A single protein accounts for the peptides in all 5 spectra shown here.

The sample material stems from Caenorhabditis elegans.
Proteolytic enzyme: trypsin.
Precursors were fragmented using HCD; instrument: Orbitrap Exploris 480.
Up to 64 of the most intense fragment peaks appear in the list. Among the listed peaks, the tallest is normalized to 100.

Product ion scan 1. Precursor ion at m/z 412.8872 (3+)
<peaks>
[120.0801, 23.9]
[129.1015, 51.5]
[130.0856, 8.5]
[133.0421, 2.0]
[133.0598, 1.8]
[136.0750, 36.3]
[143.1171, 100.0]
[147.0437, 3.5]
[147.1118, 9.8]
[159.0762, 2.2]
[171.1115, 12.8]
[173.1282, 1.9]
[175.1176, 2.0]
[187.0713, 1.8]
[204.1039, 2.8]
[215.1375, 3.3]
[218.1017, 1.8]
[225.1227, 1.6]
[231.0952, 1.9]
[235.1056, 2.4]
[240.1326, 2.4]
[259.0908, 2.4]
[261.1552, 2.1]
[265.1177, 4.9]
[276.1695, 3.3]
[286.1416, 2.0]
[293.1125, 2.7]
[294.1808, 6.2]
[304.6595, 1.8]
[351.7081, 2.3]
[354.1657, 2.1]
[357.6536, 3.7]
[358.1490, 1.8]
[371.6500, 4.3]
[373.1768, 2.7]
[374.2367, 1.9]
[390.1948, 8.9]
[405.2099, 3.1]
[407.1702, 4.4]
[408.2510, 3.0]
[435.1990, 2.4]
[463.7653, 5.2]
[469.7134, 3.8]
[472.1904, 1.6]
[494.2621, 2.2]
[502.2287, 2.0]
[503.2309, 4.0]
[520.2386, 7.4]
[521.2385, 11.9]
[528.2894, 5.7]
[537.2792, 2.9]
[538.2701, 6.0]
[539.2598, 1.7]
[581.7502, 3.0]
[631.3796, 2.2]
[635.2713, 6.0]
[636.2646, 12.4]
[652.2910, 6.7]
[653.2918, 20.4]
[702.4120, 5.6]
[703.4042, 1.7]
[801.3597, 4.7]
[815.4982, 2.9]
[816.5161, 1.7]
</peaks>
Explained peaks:
* 129.1015 = y1-H2O
* 136.0750 = imm(Y)
* 147.1118 = y1
* 130.0856 = y1-NH3
* 528.2894 = y9-H2O^2
* 702.4120 = y6
* 463.7653 = y8-H2O^2
* 265.1177 = a2
* 408.2510 = y7^2
* 815.4982 = y7
* 293.1125 = b2
* 351.7081 = y6^2
* 631.3796 = y5
* 261.1552 = y2
* 374.2367 = y3
Candidates, best first:
* YEELAEKLNK, 0.99

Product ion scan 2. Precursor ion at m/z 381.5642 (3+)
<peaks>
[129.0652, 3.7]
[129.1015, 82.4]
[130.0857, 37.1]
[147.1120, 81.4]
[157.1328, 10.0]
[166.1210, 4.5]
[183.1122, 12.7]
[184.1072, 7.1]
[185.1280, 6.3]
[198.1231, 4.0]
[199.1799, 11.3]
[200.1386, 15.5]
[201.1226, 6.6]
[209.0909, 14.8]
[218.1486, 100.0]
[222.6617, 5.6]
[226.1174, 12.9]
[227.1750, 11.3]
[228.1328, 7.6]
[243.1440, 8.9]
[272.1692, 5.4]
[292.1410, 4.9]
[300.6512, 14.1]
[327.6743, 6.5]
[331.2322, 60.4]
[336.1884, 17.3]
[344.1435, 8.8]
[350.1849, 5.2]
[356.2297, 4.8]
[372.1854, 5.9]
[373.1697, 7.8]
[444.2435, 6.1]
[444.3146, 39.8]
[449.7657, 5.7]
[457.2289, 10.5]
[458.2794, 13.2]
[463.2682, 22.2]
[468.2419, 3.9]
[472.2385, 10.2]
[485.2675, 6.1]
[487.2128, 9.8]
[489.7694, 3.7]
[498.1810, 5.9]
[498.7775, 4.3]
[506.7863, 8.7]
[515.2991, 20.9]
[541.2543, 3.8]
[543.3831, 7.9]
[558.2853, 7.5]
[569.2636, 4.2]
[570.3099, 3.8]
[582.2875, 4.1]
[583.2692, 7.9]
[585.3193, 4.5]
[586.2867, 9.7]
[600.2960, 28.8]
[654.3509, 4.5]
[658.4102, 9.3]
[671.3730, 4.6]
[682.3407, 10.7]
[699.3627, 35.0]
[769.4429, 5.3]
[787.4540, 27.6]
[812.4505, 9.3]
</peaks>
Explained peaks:
* 218.1486 = y2
* 129.1015 = y1-H2O
* 147.1120 = y1
* 331.2322 = y3
* 444.3146 = y4
* 130.0857 = y1-NH3
* 699.3627 = b6
* 600.2960 = b5
* 787.4540 = y7
* 463.2682 = b8^2
* 515.2991 = y9^2
* 200.1386 = a2
* 300.6512 = b5^2
* 458.2794 = y8^2
* 199.1799 = internal II-CO
* 227.1750 = internal II
* 682.3407 = b6-NH3
* 457.2289 = internal EDVI
* 472.2385 = internal KEDV
* 157.1328 = internal IA-CO
* 487.2128 = internal NKED
* 812.4505 = b7
* 658.4102 = y6
* 243.1440 = internal NK
* 344.1435 = internal EDV
* 506.7863 = y9-NH3^2
* 543.3831 = y5
* 583.2692 = b5-NH3
* 373.1697 = internal KED
* 228.1328 = b2
* 201.1226 = y2-NH3
* 185.1280 = internal IA
* 485.2675 = b4
* 372.1854 = internal NKE
* 449.7657 = y8-NH3^2
* 222.6617 = y4^2
* 769.4429 = y7-H2O
* 350.1849 = b6^2
* 292.1410 = b5-NH3^2
* 356.2297 = b3
* 671.3730 = a6
* 166.1210 = y3^2
* 582.2875 = b5-H2O
* 468.2419 = b4-NH3
Candidates, best first:
* LNKEDVIIAK, 0.99

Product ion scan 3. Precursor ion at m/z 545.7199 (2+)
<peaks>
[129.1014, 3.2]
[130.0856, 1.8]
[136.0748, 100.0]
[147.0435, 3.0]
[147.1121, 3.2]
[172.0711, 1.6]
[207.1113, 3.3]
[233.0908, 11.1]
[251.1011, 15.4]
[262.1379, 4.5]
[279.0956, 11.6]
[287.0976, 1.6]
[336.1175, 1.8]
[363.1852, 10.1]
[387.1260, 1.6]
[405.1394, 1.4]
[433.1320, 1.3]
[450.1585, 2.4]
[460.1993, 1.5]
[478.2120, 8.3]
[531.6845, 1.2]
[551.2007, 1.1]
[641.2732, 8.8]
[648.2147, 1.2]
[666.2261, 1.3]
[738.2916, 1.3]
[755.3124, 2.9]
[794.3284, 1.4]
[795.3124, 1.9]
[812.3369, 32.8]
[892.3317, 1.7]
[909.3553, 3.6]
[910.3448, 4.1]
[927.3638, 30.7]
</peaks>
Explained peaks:
* 136.0748 = imm(Y)
* 812.3369 = y7
* 927.3638 = y8
* 251.1011 = a2
* 279.0956 = b2
* 363.1852 = y3
* 641.2732 = y5
* 478.2120 = y4
* 262.1379 = y2
* 910.3448 = y8-NH3
* 909.3553 = y8-H2O
* 147.1121 = y1
* 129.1014 = y1-H2O
* 755.3124 = y6
* 450.1585 = b4
* 795.3124 = y7-NH3
* 130.0856 = y1-NH3
* 336.1175 = b3
* 287.0976 = internal DGN
* 172.0711 = internal GN
* 460.1993 = y4-H2O
* 794.3284 = y7-H2O
* 738.2916 = y6-NH3
* 433.1320 = b4-NH3
Candidates, best first:
* YDGNYDTDK, 0.99

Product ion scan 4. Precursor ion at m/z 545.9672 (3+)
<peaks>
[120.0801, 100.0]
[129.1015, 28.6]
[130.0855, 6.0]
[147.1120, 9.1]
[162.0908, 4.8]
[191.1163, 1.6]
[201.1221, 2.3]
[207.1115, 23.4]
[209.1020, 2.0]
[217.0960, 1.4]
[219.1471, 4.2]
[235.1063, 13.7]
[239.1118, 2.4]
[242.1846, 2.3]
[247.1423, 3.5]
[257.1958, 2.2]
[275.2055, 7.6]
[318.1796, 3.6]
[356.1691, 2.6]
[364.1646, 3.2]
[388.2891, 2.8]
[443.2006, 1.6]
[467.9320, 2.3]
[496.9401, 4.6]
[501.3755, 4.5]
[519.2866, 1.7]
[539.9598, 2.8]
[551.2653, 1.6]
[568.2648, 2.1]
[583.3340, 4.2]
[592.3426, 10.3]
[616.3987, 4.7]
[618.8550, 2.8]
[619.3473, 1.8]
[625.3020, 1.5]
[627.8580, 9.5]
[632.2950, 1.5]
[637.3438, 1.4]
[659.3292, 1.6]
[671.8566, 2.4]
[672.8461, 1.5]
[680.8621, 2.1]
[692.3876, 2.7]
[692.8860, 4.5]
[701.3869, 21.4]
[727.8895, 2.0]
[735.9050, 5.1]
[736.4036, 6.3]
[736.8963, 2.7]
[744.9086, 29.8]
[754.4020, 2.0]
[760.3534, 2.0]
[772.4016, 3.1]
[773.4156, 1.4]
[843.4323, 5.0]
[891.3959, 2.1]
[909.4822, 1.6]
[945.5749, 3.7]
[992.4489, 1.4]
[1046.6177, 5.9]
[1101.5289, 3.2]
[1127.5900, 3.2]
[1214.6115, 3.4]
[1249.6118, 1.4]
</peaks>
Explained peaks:
* 120.0801 = imm(F)
* 744.9086 = y13^2
* 129.1015 = y1-H2O
* 207.1115 = a2
* 701.3869 = y12^2
* 235.1063 = b2
* 592.3426 = y10^2
* 627.8580 = y11^2
* 147.1120 = y1
* 275.2055 = y2
* 736.4036 = y13-NH3^2
* 130.0855 = y1-NH3
* 1046.6177 = y9
* 735.9050 = y13-H2O^2
* 616.3987 = y5
* 496.9401 = y13^3
* 692.8860 = y12-NH3^2
* 501.3755 = y4
* 583.3340 = y10-H2O^2
* 945.5749 = y8
* 364.1646 = b3-H2O
* 539.9598 = p-H2O^3
* 388.2891 = y3
* 618.8550 = y11-H2O^2
* 692.3876 = y12-H2O^2
* 356.1691 = internal FAH
* 239.1118 = internal HT
* 467.9320 = y12^3
* 242.1846 = internal IK
* 257.1958 = y2-H2O
* 568.2648 = b10^2
* 209.1020 = internal AH
* 619.3473 = y11-NH3^2
* 443.2006 = internal SFAH
* 217.0960 = b2-H2O
Candidates, best first:
* FSFAHTSNKDIIKK, 0.99

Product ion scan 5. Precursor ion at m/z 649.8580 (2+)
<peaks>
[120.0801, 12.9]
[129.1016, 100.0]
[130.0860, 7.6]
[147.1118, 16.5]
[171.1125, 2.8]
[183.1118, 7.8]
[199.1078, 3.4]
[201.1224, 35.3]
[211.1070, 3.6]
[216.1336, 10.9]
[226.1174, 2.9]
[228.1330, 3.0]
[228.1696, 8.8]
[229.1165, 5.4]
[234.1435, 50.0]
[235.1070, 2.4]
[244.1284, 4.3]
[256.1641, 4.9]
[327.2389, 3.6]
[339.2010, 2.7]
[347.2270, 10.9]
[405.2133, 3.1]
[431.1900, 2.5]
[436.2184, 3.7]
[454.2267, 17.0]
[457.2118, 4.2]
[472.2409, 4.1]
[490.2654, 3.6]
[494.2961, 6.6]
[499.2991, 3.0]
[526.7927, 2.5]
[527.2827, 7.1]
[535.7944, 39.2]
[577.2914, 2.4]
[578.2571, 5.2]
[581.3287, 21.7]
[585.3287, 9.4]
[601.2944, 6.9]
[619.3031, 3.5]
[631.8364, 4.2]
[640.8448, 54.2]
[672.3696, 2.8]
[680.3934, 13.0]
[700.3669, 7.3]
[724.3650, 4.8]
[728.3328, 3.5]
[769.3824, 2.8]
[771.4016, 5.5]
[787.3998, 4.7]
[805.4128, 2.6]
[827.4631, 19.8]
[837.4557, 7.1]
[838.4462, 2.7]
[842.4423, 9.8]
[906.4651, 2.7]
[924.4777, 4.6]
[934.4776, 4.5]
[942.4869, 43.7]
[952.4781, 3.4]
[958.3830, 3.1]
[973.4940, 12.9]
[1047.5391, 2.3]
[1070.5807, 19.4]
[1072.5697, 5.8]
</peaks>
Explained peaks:
* 129.1016 = y1-H2O
* 640.8448 = p-H2O^2
* 234.1435 = y2
* 942.4869 = y8
* 535.7944 = y9^2
* 201.1224 = a2
* 581.3287 = y5
* 827.4631 = y7
* 1070.5807 = y9
* 454.2267 = b4-H2O
* 147.1118 = y1
* 680.3934 = y6
* 120.0801 = imm(F)
* 216.1336 = y2-H2O
* 347.2270 = y3
* 585.3287 = y10^2
* 228.1696 = internal VK
* 130.0860 = y1-NH3
* 700.3669 = b6-H2O
* 527.2827 = y9-NH3^2
* 601.2944 = b5-H2O
* 494.2961 = y4
* 229.1165 = b2
* 787.3998 = b7-H2O
* 924.4777 = y8-H2O
* 244.1284 = internal KD
* 472.2409 = b4
* 211.1070 = b2-H2O
* 490.2654 = internal VKDF
* 619.3031 = b5
* 952.4781 = b8
* 339.2010 = b3-H2O
* 805.4128 = b7
* 526.7927 = y9-H2O^2
* 235.1070 = internal SF
* 1047.5391 = b9-H2O
Candidates, best first:
* EVKDFVSFISK, 0.90

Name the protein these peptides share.
Protein disulfide-isomerase (pdi-3, G5ED07).

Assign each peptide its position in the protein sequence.
FSFAHTSNKDIIKK (176-189), YDGNYDTDK (215-223), YEELAEKLNK (402-411), LNKEDVIIAK (409-418), EVKDFVSFISK (457-467).

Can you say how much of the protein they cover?
Sequence coverage is 10% (51 of 488 residues).